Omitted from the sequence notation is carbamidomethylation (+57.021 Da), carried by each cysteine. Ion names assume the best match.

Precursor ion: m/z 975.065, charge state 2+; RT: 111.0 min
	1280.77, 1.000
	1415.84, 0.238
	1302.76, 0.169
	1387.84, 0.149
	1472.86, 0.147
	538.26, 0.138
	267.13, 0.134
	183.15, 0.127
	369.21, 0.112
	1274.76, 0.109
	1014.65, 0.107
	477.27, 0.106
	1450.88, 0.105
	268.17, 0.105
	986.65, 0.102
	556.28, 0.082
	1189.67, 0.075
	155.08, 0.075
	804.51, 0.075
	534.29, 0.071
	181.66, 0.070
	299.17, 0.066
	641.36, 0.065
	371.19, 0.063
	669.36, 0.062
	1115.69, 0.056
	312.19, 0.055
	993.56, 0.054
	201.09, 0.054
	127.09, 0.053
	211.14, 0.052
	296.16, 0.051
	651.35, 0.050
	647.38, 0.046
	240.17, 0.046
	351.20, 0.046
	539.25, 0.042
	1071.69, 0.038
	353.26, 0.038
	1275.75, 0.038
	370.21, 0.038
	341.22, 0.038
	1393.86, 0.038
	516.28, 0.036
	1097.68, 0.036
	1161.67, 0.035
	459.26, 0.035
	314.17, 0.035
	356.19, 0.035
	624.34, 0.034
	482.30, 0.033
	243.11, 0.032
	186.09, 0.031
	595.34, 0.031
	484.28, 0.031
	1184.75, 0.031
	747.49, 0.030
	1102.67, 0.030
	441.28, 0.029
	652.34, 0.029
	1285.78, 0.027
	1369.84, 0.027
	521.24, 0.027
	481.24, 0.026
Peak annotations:
mz,ion
267.13,y2+ +TF
477.27,y4+ +PI
534.29,y5+ +G
647.38,y6+ +I
1280.77,y12+
1393.86,y13+ +I
1450.88,y14+ +G
201.09,b2+ +EA
314.17,b3+ +L
371.19,b4+ +G
556.28,b6+ +QG
669.36,b7+ +I
993.56,b10+ +PAR
1189.67,b12+ +PV
595.34,b12++
1302.76,b13+ +I
1415.84,b14+ +I
1472.86,b15+ +G
459.26,y4-H2O+
516.28,y5-H2O+
296.16,b3-H2O+
481.24,b5-H2O+
538.26,b6-H2O+
539.25,b6-NH3+
651.35,b7-H2O+
641.36,a7+
1161.67,a12+
1274.76,a13+
1387.84,a14+
127.09,internal GP-CO
155.08,internal GP
183.15,internal IP-CO
186.09,internal GQ
211.14,internal IP
243.11,internal GQG
268.17,internal GIP
299.17,internal LGQ
312.19,internal PIT
356.19,internal LGQG
369.21,internal GPIT
370.21,internal ALGQ
ID: EALGQGIPARPVIIGPITF (secure)
PTMs: none
Elemental formula: C91H149N23O24
Monoisotopic mass: 1948.1146 Da
Share of listed intensity explained: 80%
Bond coverage: 12 of 18
Protein: 5-methyltetrahydropteroyltriglutamate--homocysteine methyltransferase (metE, P9WK07)
Termini: one end was not made by the enzyme
Order not fixed by the main ion series: E1-A2, P8-R10, P11-V12, P16-I17, T18-F19

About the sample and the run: The material is from Mycobacterium tuberculosis H37Rv. Proteins were subjected to digestion with trypsin. For these measurements the instrument was Orbitrap Eclipse.